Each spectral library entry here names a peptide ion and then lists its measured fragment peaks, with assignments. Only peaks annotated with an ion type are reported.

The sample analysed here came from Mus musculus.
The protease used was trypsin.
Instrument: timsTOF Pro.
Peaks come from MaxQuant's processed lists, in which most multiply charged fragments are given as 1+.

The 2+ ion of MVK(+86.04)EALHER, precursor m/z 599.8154
pico m/z 441.217, int. 2 [y3]
pico m/z 445.246, int. 3 [b3]
pico m/z 484.756, int. 3 [y7^2]
pico m/z 554.304, int. 3 [y4]
pico m/z 625.342, int. 6 [y5]
pico m/z 754.381, int. 11 [y6]
pico m/z 758.407, int. 1 [b6]
pico m/z 968.510, int. 4 [y7]
pico m/z 1067.582, int. 1 [y8]
pico m/z 1198.624, int. 100 [precursor]
Certainty: highly likely, 90%

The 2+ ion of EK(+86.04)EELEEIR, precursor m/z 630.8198
pico m/z 326.169, int. 11 [b2-H2O]
pico m/z 344.179, int. 1 [b2]
pico m/z 417.248, int. 2 [y3]
pico m/z 455.210, int. 9 [b3-H2O]
pico m/z 473.231, int. 3 [b3]
pico m/z 487.221, int. 2 [b7^2]
pico m/z 528.273, int. 3 [y4-H2O]
pico m/z 546.290, int. 23 [y4]
pico m/z 584.254, int. 7 [b4-H2O]
pico m/z 659.376, int. 19 [y5]
pico m/z 697.341, int. 6 [b5-H2O]
pico m/z 770.402, int. 3 [y6-H2O]
pico m/z 788.413, int. 21 [y6]
pico m/z 826.382, int. 4 [b6-H2O]
pico m/z 844.394, int. 2 [b6]
pico m/z 899.438, int. 4 [y7-H2O]
pico m/z 917.459, int. 28 [y7]
pico m/z 1131.592, int. 7 [y8]
pico m/z 1260.634, int. 100 [precursor]
Certainty: highly likely, 90%